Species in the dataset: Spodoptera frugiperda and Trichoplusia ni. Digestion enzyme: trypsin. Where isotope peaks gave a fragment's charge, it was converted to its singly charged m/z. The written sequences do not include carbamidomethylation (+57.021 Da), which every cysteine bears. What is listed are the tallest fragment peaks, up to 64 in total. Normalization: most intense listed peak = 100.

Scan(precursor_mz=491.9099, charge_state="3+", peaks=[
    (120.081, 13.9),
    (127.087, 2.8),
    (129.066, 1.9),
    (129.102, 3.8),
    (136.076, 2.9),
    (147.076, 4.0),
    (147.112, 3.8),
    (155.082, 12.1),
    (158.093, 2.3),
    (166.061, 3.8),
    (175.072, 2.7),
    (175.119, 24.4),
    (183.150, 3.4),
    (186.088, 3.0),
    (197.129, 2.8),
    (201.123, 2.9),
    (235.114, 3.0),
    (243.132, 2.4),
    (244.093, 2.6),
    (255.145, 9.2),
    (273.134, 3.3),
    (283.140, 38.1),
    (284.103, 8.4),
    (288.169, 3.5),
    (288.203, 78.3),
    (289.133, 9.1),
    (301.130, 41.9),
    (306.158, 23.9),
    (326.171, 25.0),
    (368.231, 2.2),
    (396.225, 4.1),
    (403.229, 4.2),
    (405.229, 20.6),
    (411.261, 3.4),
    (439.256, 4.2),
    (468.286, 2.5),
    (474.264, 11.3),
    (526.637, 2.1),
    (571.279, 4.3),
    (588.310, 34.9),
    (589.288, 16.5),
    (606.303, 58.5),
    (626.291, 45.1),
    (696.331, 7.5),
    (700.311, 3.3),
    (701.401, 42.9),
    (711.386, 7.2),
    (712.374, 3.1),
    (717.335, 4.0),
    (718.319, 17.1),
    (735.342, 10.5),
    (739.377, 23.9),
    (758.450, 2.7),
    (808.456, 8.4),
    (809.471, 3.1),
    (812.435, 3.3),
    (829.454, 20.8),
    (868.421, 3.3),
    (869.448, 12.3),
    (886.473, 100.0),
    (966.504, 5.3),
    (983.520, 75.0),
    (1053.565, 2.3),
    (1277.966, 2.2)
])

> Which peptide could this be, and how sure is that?
YHPIDIENSVMR
ID confidence: very strong
Close rivals: none found

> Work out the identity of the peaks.
y1 (175.119), y2 (306.158), y3 (405.229), y5 (606.303), y6 (735.342), b2 (301.130), b5 (626.291), b6 (739.377), b7 (868.421), y1-NH3 (158.093), y2-NH3 (289.133), y6-H2O (717.335), y6-NH3 (718.319), a2 (273.134), a6 (711.386), PID internal (326.171), PIDI internal (439.256), imm Y (136.076)

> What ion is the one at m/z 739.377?
m/z 739.377 is identified as b6, representing the first 6 residues (YHPIDI), charge 1+.

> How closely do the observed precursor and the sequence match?
That is an error of -0.2 ppm, since the calculated m/z is 491.9100.

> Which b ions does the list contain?
b2, b5, b6 and b7.